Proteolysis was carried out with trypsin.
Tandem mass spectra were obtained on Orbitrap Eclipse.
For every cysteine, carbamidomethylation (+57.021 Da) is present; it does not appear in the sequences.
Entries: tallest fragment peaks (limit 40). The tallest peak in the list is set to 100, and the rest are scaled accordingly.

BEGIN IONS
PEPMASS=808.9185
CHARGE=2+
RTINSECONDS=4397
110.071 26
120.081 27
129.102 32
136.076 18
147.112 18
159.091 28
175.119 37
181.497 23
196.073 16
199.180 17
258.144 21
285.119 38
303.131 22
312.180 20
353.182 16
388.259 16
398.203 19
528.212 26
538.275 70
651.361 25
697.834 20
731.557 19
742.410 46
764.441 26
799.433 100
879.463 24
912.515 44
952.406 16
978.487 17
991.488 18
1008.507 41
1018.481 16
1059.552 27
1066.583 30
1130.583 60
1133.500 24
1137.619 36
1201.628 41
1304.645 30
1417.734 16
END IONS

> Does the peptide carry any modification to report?
Yes: oxidation on M8.

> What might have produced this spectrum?
GSSALAAM(+15.99)IGPEQLQK
Certainty: 99%

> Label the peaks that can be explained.
799.433: y7+; 1130.583: y10+; 742.410: y6+; 912.515: y8+; 1201.628: y11+; 285.119: b4-H2O+; 129.102: y1-H2O+; 1059.552: y9+; 303.131: b4+; 258.144: y2-NH3+; 398.203: b5-H2O+; 147.112: y1+; 388.259: y3+
Probably co-isolated: KNTCAQSIDDPWEDIIPEHR, 3+, precursor 808.71. Ions: 175.119: y1+; 312.180: y2+; 538.275: y4+; 651.361: y5+; 764.441: y6+; 1008.507: y8+